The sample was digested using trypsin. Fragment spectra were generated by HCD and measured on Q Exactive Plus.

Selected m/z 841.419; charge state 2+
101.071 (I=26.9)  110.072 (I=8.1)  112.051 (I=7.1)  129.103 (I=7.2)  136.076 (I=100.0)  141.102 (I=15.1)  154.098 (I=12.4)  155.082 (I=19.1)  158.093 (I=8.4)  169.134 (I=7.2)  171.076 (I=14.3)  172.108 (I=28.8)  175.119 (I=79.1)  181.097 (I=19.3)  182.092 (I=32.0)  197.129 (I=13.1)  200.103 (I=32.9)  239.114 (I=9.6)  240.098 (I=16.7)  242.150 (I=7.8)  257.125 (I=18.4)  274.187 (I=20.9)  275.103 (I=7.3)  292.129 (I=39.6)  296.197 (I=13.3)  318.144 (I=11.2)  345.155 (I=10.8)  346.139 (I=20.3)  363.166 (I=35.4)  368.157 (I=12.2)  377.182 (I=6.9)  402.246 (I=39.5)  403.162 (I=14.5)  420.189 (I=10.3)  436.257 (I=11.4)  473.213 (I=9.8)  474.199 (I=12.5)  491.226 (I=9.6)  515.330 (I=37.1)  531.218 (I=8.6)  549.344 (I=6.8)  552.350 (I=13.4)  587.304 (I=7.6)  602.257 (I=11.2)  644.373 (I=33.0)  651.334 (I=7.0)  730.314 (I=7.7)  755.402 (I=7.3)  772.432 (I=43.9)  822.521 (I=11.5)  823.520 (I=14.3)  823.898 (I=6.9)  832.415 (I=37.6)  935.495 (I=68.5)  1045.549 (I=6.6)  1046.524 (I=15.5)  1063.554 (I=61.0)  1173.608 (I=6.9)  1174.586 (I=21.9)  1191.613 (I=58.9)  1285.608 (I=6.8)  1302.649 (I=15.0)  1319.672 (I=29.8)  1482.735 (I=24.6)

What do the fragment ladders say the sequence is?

With a charge of 2+, the precursor at m/z 841.419 amounts to 1680.823 Da as a neutral molecule.

Series: y; read from: C-terminus; start: water plus a proton (19.018):
y1 175.119: +156.101 = R
y2 274.187: +99.068 = V
y3 402.246: +128.059 = Q
y4 515.330: +113.084 = L/I
y5 644.373: +129.043 = E
y6 772.432: +128.059 = Q
y7 935.495: +163.063 = Y
y8 1063.554: +128.059 = Q
y9 1191.613: +128.059 = Q
y10 1319.672: +128.059 = Q
y11 1482.735: +163.063 = Y
MH+ minus the last y ion: 199.10 = maybe A + Q; order not shown

b-ion ladder, read starting at the N-terminus, from a single proton (1.007):
b2 200.103: +199.096 = maybe A + Q; order not shown
b3 363.166: +163.063 = Y
b4 491.226: +128.060 = Q

From these steps alone: <gap 199.096>YQQQYQELQVR. L is written for L/I.

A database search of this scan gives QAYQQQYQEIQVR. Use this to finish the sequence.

The gap of 199.096 is QA, calculated 199.096.
Its calculated mass is 1680.822 Da, and the precursor gives 1680.823.

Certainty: very high
Interpreted peaks: 101.07: a1, 136.08: imm(Y), 158.09: y1-NH3, 172.11: a2, 175.12: y1, 182.09: b2-H2O, 200.10: b2, 242.15: internal-IQ, 257.13: internal-QQ, 274.19: y2, 292.13: internal-YQ, 345.16: b3-H2O, 346.14: b3-NH3, 363.17: b3, 402.25: y3, 420.19: internal-YQQ, 473.21: b4-H2O, 474.20: b4-NH3, 491.23: b4, 515.33: y4, 587.30: y9-H2O++, 602.26: b5-NH3, 644.37: y5, 651.33: y10-H2O++, 730.31: b6-NH3, 755.40: y6-NH3, 772.43: y6, 832.42: precursor-H2O++, 935.50: y7, 1045.55: y8-H2O, 1046.52: y8-NH3, 1063.55: y8, 1173.61: y9-H2O, 1174.59: y9-NH3, 1191.61: y9, 1302.65: y10-NH3, 1319.67: y10, 1482.74: y11